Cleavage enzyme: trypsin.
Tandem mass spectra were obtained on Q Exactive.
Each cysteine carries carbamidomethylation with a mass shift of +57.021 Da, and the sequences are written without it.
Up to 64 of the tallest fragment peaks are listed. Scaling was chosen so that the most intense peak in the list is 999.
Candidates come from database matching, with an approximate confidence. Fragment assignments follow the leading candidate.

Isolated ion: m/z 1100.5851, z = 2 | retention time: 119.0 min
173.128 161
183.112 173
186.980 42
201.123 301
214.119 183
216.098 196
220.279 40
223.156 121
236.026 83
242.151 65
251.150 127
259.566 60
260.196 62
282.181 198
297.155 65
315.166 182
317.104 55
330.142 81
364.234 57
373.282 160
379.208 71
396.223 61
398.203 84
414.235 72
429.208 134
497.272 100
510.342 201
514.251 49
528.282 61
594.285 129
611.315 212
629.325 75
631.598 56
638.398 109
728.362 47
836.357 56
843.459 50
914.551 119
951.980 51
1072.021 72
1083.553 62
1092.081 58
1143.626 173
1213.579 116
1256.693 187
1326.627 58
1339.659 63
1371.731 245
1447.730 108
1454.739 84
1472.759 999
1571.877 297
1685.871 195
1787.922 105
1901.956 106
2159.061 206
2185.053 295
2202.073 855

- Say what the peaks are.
  y_2 +LK 260.196; y_3 +I 373.282; y_4 +H 510.342; y_5 +Q 638.398; y_7 +YL 914.551; y_9 +ND 1143.626; y_10 +L 1256.693; y_11 +D 1371.731; y_12 +T 1472.759; y_14 +NV 1685.871; y_14++ 843.459; b_2 +VT 201.123; b_4 +VN 414.235; b_6 +TN 629.325; y_12-H2O 1454.739; b_2-H2O 183.112; b_3-H2O 282.181; b_4-H2O 396.223; b_5-H2O 497.272; b_6-H2O 611.315; a_2 173.128; parent-NH3++ 1092.081; internal VN 214.119; internal NT 216.098; internal HI-CO 223.156; internal LQ 242.151; internal HI 251.150; internal TVN-H2O 297.155; internal TVN 315.166; internal NTN 330.142; internal HIL 364.234; internal LQH 379.208; internal VNTN 429.208

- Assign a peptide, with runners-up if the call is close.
  VTVNTNVTDLNDYLQHILK (secure, 99%)

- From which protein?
  Coatomer subunit beta (Copb1, P23514), residues 853 to 871.

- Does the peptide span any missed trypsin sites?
  None were missed.

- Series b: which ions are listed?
  b2, b4 and b6.

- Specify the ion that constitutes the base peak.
  m/z: 1472.759 | Ion: y_12 | Description: the last 12 residues (TDLNDYLQHILK), charge 1+